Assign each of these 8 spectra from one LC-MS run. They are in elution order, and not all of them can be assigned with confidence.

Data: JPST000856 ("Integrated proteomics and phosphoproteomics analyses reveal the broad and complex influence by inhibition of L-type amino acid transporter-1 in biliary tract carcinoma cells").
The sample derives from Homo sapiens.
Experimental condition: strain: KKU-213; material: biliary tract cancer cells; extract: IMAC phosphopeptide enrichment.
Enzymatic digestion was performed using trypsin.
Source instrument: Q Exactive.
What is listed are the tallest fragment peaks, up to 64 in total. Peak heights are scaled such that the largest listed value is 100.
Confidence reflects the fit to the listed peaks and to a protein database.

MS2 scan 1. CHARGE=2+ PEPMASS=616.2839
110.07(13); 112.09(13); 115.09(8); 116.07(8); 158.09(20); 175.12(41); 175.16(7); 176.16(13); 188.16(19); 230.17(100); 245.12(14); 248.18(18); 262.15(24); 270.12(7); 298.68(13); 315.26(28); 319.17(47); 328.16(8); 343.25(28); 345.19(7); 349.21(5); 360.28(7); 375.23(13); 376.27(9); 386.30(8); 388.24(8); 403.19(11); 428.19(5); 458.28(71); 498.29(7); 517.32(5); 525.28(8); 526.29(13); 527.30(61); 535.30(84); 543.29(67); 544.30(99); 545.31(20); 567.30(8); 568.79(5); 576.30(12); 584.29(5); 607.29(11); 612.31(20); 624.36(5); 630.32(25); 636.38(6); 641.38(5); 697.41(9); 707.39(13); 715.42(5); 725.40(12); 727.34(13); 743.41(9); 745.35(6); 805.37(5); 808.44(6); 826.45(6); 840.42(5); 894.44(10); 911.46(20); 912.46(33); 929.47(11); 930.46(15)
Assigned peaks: y1 +R at 175.12, y2 +S at 262.15, y5 +PTM(ox) at 607.29, b1 +(tmt)-L at 343.25, b2 +D at 458.28, y1-NH3 at 158.09, y2-NH3 at 245.12, y3-CH4SO at 345.19, y5-CH4SO at 543.29, b3-H3PO4 at 527.30, b4-H3PO4 at 624.36, b5-H3PO4 at 725.40, b5-H2O at 805.37, a1 at 315.26, prec-H3PO4++ at 567.30, prec-CH4SO++ at 584.29, Imm-R-NH3 at 112.09, tag ion at 230.17
Possible sequences: {"(tmt)-LDS(ph)PTM(ox)SR": "95%"}
Chemical formula: C44[13C]4H84N12[15N]O20PS
Error: +1.1 ppm
Observed mass: 1230.553 Da
Order taken from the database: P4-M6

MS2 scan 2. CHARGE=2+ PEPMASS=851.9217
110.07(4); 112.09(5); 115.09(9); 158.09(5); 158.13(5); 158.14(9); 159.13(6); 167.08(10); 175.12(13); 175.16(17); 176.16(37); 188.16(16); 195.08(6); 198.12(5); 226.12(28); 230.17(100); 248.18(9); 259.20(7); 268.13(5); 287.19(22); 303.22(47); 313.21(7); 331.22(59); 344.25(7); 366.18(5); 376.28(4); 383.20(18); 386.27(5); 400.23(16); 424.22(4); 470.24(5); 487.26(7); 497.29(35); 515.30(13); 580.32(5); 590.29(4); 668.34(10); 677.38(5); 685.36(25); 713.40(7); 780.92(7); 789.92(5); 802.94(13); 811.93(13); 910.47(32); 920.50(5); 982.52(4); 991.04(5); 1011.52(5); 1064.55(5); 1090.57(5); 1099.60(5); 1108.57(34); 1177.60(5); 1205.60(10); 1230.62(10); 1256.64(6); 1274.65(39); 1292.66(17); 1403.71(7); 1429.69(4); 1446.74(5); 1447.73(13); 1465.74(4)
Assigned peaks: y1 +R at 175.12, y3 +PQ at 400.23, y4 +S at 487.26, y6 +PT at 685.36, y8 +PQ at 910.47, y9 +T at 1011.52, y10 +P at 1108.57, b1 +(tmt)-T at 331.22, y1-NH3 at 158.09, y3-NH3 at 383.20, y4-NH3 at 470.24, y6-NH3 at 668.34, y11-H3PO4 at 1177.60, y12-H3PO4 at 1274.65, b3-H3PO4 at 497.29, b7-H3PO4 at 920.50, a1 at 303.22, prec-H3PO4++ at 802.94, internal PQ-CO at 198.12, internal PQ at 226.12, internal PTPQ at 424.22, Imm-R-NH3 at 112.09, tag ion at 230.17
Possible sequences: {"(tmt)-TPS(ph)PTPQPTSPQR": "85%", "(tmt)-TPSPT(ph)PQPTSPQR": "10%"}
The site of the modification is ambiguous.
Chemical formula: C67[13C]4H117N19[15N]O26P
Error: -0.1 ppm
Observed mass: 1701.829 Da
Order taken from the database: P2-S3, P6-Q7, P8-T9, P11-Q12

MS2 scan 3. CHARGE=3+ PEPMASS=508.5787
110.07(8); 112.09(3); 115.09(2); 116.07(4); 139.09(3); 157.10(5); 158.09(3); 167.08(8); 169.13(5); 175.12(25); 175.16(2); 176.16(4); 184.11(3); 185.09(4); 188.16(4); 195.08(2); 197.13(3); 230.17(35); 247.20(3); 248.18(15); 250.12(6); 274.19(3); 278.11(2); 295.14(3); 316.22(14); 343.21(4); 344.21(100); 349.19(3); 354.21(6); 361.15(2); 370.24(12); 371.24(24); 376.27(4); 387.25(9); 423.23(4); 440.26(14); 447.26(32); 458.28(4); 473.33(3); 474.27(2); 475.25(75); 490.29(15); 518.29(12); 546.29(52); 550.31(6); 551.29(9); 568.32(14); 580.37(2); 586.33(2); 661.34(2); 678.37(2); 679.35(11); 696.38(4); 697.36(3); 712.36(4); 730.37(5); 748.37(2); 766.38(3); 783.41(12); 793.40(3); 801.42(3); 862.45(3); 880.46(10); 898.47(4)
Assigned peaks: y1 +R at 175.12, y2 +V at 274.19, y3 +P at 371.24, b1 +(tmt)-N at 344.21, b2 +M at 475.25, b3 +A at 546.29, y1-NH3 at 158.09, y3-NH3 at 354.21, y4-H3PO4 at 440.26, y5-H3PO4 at 568.32, y6-H3PO4 at 696.38, y7-H3PO4 at 783.41, y8-H3PO4 at 880.46, b5-H2O at 712.36, a1 at 316.22, a2 at 447.26, a3 at 518.29, internal PS-CO at 157.10, internal PS-H2O at 167.08, internal PV-CO at 169.13, internal PS at 185.09, internal PV at 197.13, Imm-R-NH3 at 112.09, tag ion at 230.17
Possible sequences: {"(tmt)-NMAPSQQS(ph)PVR": "85%", "(tmt)-NMAPS(ph)QQSPVR": "10%"}
The site of the modification is ambiguous.
Chemical formula: C57[13C]4H104N18[15N]O22PS
Error: -1.5 ppm
Observed mass: 1522.714 Da
Order taken from the database: P4-S8

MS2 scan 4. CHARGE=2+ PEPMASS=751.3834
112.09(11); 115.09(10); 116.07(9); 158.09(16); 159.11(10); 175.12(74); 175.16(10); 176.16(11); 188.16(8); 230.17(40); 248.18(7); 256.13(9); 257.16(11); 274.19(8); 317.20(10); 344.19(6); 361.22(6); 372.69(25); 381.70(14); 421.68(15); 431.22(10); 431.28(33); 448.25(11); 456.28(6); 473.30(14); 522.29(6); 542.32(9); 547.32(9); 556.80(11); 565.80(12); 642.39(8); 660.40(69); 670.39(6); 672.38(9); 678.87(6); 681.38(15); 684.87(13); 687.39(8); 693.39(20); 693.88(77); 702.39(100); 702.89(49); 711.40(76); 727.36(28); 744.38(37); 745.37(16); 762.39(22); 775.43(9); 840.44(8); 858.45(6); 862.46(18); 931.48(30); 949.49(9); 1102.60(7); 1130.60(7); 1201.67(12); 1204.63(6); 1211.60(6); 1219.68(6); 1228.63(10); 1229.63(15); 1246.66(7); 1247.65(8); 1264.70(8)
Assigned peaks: y1 +R at 175.12, y2 +V at 274.19, y3 +S at 361.22, y4 +S at 448.25, y5 +V at 547.32, y6 +I at 660.40, y7 +D at 775.43, y8 +S at 862.46, b1 +(tmt)-S at 317.20, b2 +R at 473.30, b5++ +S(ph)SD at 421.68, y1-NH3 at 158.09, y2-NH3 at 257.16, y3-NH3 at 344.19, y4-NH3 at 431.22, y6-H2O at 642.39, y9-H3PO4 at 931.48, b2-NH3 at 456.28, b3-H3PO4 at 542.32, b5-H3PO4 at 744.38, b5-H3PO4++ at 372.69, b8-H3PO4++ at 522.29, b9-H3PO4 at 1130.60, b9-H3PO4++ at 565.80, prec-H3PO4++ at 702.39, Imm-R-NH3 at 112.09, tag ion at 230.17
Possible sequences: {"(tmt)-SRS(ph)SDIVSSVR": "95%"}
Chemical formula: C55[13C]4H106N18[15N]O24P
Error: +1.5 ppm
Observed mass: 1500.752 Da
Order taken from the database: none

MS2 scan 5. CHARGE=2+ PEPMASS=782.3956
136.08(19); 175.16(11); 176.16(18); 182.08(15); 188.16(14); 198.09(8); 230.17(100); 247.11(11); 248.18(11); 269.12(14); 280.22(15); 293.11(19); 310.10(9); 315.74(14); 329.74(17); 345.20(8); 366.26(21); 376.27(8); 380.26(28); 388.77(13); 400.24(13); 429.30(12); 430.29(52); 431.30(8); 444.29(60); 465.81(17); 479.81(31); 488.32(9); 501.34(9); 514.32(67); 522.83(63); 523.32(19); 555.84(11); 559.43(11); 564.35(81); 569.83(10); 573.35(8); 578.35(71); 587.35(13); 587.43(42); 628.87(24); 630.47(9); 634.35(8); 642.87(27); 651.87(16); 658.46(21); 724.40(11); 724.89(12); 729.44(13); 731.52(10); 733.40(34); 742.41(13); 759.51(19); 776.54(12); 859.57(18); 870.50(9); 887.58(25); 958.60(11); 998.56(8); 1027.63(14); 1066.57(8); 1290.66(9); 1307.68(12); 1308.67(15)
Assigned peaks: y1 +Y at 182.08, b1 +(tmt)-K(tmt) at 587.43, b2 +A at 658.46, b3 +T at 759.51, b4 +Q at 887.58, b4++ at 444.29, b5 +A at 958.60, b5++ at 479.81, y2-H2O at 293.11, b6-H3PO4 at 1027.63, b6-H3PO4++ at 514.32, b7-H3PO4++ at 578.35, b8-H3PO4++ at 642.87, a1 at 559.43, a2 at 630.47, a3 at 731.52, a4 at 859.57, prec-H3PO4++ at 733.40, Imm-Y at 136.08, tag ion at 230.17
Possible sequences: {"(tmt)-K(tmt)ATQAS(ph)QEY": "99%"}
Chemical formula: C59[13C]8H109N14[15N]2O24P
Error: +1.2 ppm
Observed mass: 1562.777 Da
Order taken from the database: S6-E8

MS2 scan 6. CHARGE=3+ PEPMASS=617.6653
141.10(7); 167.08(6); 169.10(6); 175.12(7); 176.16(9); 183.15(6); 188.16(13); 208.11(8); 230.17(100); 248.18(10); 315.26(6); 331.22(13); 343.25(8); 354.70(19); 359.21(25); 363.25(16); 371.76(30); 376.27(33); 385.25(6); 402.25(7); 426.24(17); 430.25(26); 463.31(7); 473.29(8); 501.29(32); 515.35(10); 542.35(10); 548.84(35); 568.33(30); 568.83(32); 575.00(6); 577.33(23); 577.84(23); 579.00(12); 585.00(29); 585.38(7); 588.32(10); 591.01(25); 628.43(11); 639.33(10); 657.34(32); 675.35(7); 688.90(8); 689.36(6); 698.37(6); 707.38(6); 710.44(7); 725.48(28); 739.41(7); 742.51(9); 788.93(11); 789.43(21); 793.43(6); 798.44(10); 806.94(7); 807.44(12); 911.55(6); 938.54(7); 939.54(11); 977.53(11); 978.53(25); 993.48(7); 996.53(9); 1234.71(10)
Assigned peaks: y1 +K(tmt) at 376.27, y4 +PLR at 742.51, y4++ at 371.76, y8++ at 548.84, b1 +(tmt)-E at 359.21, b2 +A at 430.25, b3 +A at 501.29, b4 +S at 588.32, y2-NH3 at 515.35, y3-NH3 at 628.43, y4-NH3 at 725.48, y4-NH3++ at 363.25, y6-NH3 at 911.55, b5-H3PO4 at 657.34, b12-H3PO4++ at 689.36, a1 at 331.22, a2 at 402.25, a3 at 473.29, prec-H3PO4+++ at 585.00, tag ion at 230.17
Possible sequences: {"(tmt)-EAASS(ph)PAGEPLRK(tmt)": "98%"}
Chemical formula: C71[13C]8H134N19[15N]2O27P
Error: +1.9 ppm
Observed mass: 1849.974 Da
Order taken from the database: P6-E9, P10-R12

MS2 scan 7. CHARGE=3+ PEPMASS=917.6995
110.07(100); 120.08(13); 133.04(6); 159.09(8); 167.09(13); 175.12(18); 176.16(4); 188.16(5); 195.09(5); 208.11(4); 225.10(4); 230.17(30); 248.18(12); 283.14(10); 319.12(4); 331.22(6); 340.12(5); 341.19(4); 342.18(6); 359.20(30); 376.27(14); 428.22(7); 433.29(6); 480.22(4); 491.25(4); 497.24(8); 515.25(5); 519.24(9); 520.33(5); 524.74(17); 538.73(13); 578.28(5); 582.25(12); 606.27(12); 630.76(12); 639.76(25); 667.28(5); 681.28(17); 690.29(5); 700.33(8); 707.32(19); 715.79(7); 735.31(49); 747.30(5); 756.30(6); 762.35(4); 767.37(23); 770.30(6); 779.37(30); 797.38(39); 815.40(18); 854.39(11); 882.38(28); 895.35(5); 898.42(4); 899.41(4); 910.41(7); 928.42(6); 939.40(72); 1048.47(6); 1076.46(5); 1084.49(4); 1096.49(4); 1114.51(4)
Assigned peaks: y1 +R at 175.12, y3 +PS at 359.20, b2 +(tmt)-EC(cam) at 519.24, b3 +S at 606.27, b4 +E at 735.31, b5 +F at 882.38, b6 +G at 939.40, b7 +H at 1076.46, b7++ at 538.73, b8++ +S at 582.25, b9++ +D at 639.76, b10++ +T at 690.29, b11++ +C(cam) at 770.30, y3-H2O at 341.19, y3-NH3 at 342.18, y4-H3PO4 at 428.22, y5-H3PO4 at 515.25, y7-H3PO4 at 700.33, y8-H3PO4 at 797.38, y9-H3PO4 at 928.42, y10-H3PO4 at 1114.51, b9-H2O++ at 630.76, b10-H2O++ at 681.28, a1 at 331.22, a2 at 491.25, a3 at 578.28, a4 at 707.32, a5 at 854.39, a7 at 1048.47, internal GH-CO at 167.09, internal GH at 195.09, internal HS at 225.10, internal PGQ at 283.14, internal HSD at 340.12, Imm-H at 110.07, Imm-F at 120.08, Imm-C(cam) at 133.04, Imm-W at 159.09, tag ion at 230.17
Possible sequences: {"(tmt)-EC(cam)SEFGHSDTC(cam)WMPGQSS(ph)PSR": "95%"}
Chemical formula: C107[13C]4H165N31[15N]O42PS3
Error: +0.1 ppm
Observed mass: 2750.077 Da
Order taken from the database: E1-C2, W12-S18, P19-S20

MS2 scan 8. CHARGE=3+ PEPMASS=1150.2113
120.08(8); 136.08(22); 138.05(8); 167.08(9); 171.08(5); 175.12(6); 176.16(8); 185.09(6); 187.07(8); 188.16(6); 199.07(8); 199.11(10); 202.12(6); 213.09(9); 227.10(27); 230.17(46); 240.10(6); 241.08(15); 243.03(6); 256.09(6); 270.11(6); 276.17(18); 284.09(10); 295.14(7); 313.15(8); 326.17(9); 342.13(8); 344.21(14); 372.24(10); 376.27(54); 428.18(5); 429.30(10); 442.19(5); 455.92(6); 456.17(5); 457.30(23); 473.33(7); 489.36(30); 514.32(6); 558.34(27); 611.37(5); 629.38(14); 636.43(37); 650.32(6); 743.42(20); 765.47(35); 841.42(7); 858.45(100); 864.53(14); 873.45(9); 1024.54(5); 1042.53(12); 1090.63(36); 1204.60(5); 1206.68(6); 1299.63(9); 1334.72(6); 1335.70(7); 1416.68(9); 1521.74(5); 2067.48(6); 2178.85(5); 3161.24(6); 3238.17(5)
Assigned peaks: y1 +K(tmt) at 376.27, y2 +L at 489.36, y3 +F at 636.43, y4 +E at 765.47, y5 +V at 864.53, y7 +PE at 1090.63, b1 +(tmt)-N at 344.21, b2 +L at 457.30, b3 +T at 558.34, b4 +A at 629.38, b5 +N at 743.42, b6 +D at 858.45, b8 +PS at 1042.53, b10 +QE at 1299.63, b4-H2O at 611.37, b6-NH3 at 841.42, a2 at 429.30, internal PS-H2O at 167.08, internal PS at 185.09, internal EG at 187.07, internal PE-CO at 199.11, internal DP at 213.09, internal PE at 227.10, internal PSQ-H2O at 295.14, internal PSQ at 313.15, internal PEV at 326.17, internal EDP at 342.13, internal DPSQ at 428.18, internal PSQE at 442.19, Imm-F at 120.08, Imm-Y at 136.08, tag ion at 230.17
Possible sequences: {"(tmt)-NLTANDPSQEYVAS(ph)EGEEDPEVEFLK(tmt)": "55%", "(tmt)-NLTANDPSQEY(ph)VASEGEEDPEVEFLK(tmt)": "45%"}
The site of the modification is ambiguous.
Observed mass: 3447.612 Da